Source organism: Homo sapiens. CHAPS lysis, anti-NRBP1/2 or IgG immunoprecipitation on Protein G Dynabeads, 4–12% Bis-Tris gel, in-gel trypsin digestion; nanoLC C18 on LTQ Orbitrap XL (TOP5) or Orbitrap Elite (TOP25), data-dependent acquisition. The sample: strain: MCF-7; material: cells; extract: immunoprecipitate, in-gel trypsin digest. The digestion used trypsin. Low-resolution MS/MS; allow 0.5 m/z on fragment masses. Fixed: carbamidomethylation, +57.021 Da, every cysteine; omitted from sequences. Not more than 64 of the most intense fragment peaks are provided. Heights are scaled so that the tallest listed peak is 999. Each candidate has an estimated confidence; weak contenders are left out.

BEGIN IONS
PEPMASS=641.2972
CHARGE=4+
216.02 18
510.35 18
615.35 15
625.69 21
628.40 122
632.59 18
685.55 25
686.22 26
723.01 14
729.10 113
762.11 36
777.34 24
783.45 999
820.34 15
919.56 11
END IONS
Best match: SQYEVM[+15.9949]AEQNRKDAEAWFTSR (low, 60%); something unlisted (low, 40%)
Labelled peaks:
b2	216.02
y4	510.35
y18^3+	729.10
y19^3+	783.45